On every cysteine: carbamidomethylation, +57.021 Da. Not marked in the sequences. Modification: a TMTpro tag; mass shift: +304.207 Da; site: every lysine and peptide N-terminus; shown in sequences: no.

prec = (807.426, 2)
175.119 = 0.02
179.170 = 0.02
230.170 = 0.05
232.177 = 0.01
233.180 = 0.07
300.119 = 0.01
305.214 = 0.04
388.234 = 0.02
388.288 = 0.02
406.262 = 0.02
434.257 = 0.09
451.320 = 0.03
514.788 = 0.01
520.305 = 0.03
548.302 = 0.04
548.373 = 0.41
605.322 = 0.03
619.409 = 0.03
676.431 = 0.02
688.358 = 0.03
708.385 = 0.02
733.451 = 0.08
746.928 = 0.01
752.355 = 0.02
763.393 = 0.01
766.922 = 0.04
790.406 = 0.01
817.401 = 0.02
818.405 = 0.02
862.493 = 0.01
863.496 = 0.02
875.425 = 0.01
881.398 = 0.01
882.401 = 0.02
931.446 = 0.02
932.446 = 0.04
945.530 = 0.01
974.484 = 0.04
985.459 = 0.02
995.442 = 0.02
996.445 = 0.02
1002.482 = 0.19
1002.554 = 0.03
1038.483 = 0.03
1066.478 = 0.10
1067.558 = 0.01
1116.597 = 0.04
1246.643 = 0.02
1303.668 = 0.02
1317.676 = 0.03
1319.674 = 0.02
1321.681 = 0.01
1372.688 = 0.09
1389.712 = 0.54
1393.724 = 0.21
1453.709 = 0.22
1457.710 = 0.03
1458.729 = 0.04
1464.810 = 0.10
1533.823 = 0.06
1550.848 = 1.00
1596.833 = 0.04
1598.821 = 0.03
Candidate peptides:
- ENGM[Oxidation]EGGAPK	99%
Formula: C55[13C]14H114N14[15N]4O23S
Calculated mass: 1612.8376 Da
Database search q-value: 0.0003
Protein match: Nestin (NES, A0A9F2R6X5)
Residues: 1178-1187
Organism: Python bivittatus
Observed mass: 1612.837 Da
Residues whose order the peaks leave open: none
Identified fragments:
| m/z | ion |
|---|---|
| 451.320 | y1 |
| 548.373 | y2 |
| 619.409 | y3 |
| 676.431 | y4 |
| 733.451 | y5 |
| 862.493 | y6 |
| 434.257 | b1 |
| 548.302 | b2 |
| 605.322 | b3 |
| 752.355 | b4 |
| 881.398 | b5 |
| 995.442 | b7 |
| 1066.478 | b8 |
| 945.530 | y7-CH4SO |
| 1002.554 | y8-CH4SO |
| 1116.597 | y9-CH4SO |
| 688.358 | b4-CH4SO |
| 817.401 | b5-CH4SO |
| 931.446 | b7-CH4SO |
| 1002.482 | b8-CH4SO |
| 406.262 | a1 |
| 520.305 | a2 |
| 1038.483 | a8 |
| 305.214 | whole tag |

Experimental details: The biological material was derived from Python bivittatus. Sample conditions: material: heart ventricle tissue; mixed: pooled feeding timepoints (TMT multiplex). Protein cleavage by trypsin. Measurements were performed with Q Exactive HF-X as the instrument. The peak lists were processed by MaxQuant, which moves fragments of known charge to their 1+ m/z.